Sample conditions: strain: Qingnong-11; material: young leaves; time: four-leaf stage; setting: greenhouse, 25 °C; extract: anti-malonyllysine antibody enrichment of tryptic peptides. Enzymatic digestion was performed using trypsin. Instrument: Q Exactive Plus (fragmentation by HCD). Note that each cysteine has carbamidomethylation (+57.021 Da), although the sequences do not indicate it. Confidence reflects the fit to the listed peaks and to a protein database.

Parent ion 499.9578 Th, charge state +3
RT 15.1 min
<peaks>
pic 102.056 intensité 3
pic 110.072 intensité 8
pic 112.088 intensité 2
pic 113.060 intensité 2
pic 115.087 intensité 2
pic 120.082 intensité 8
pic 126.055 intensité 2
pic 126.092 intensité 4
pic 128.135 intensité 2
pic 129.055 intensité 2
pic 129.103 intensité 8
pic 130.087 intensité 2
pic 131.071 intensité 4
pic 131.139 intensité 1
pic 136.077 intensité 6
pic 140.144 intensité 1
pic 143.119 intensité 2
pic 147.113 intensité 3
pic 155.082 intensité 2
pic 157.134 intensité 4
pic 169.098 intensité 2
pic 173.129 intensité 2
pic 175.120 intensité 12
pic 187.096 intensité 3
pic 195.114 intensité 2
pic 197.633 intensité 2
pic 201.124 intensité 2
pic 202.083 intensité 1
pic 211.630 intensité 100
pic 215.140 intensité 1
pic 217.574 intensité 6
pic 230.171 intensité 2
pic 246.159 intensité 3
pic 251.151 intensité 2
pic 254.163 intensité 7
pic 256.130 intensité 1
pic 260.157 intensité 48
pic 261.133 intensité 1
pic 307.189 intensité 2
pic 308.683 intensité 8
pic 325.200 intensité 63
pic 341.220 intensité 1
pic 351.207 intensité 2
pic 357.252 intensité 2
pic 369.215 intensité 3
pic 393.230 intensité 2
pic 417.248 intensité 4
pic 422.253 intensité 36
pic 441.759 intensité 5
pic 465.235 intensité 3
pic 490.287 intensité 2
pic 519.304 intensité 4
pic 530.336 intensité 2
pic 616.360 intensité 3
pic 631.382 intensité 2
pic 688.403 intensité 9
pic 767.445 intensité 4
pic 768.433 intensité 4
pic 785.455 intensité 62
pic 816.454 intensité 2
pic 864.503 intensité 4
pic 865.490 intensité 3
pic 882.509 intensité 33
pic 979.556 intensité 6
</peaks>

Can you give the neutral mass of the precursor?
1496.852 Da, obtained as 3 × (m/z − 1.00728).

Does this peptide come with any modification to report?
No modifications to list.

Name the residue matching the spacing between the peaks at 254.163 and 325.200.
The spacing comes out at 71.037. That corresponds to alanine (A), residue mass 71.037.

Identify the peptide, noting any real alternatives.
RPAPPPPPGTIIER
Confidence in the match: 0.99

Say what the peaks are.
211.630 [b4++], 325.200 [b3], 785.455 [y7], 260.157 [b5++], 422.253 [b4], 882.509 [y8], 175.120 [y1], 688.403 [y6], 308.683 [b6++], 254.163 [b2], 979.556 [y9], 441.759 [y8++], 519.304 [b5], 864.503 [y8-H2O], 417.248 [y3], 767.445 [y7-H2O], 768.433 [y7-NH3], 369.215 [int PGTI], 865.490 [y8-NH3], 102.056 [Imm-E], 616.360 [b6], 195.114 [int PP], 155.082 [int PG], 251.151 [b5-H2O++], 112.088 [Imm-R-NH3], 393.230 [y7++], 530.336 [y4], 307.189 [b3-H2O], 631.382 [y5], 169.098 [int PA], 490.287 [y9++], 256.130 [int PGT], 215.140 [int TI]